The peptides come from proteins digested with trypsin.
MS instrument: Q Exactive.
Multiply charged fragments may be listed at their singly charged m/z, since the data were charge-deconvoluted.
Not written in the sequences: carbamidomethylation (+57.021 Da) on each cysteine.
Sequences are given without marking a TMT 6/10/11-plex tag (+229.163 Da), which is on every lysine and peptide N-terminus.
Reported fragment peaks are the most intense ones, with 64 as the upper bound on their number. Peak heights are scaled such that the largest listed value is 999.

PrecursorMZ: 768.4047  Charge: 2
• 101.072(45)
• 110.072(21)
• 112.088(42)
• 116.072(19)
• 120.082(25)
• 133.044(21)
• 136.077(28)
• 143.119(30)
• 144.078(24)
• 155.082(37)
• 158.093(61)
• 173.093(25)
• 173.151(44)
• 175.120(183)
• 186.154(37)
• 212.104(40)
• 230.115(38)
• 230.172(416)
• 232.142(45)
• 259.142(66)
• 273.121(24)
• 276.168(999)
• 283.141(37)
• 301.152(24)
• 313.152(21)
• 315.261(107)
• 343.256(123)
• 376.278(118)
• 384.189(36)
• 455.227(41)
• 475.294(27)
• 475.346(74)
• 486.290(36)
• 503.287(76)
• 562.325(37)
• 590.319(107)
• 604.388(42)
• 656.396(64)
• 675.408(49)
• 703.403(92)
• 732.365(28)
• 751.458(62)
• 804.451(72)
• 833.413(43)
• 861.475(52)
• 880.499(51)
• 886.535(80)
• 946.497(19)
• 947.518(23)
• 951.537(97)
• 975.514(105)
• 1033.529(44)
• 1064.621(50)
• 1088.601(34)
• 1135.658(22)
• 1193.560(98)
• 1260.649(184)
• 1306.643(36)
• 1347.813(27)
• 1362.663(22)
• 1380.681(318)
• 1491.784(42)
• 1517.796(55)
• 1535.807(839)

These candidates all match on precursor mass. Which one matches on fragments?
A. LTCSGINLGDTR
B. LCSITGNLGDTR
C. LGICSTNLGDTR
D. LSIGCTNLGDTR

Answer: B
For the b and y ions, the match counts are 8 for A, 16 for B, 8 for C and 8 for D.

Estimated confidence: near certain, 99%
Peak annotations: 175.120 (y1), 276.168 (y2), 732.365 (y7), 833.413 (y8), 946.497 (y9), 1033.529 (y10), 1193.560 (y11), 343.256 (b1), 503.287 (b2), 590.319 (b3), 703.403 (b4), 804.451 (b5), 861.475 (b6), 975.514 (b7), 1088.601 (b8), 1260.649 (b10), 158.093 (y1-NH3), 259.142 (y2-NH3), 315.261 (a1), 475.294 (a2), 562.325 (a3), 675.408 (a4), 947.518 (a7), 1535.807 (precursor), 273.121 (int TGN), 112.088 (R-NH3 immonium), 133.044 (C(cam) immonium), 230.172 (intact tag)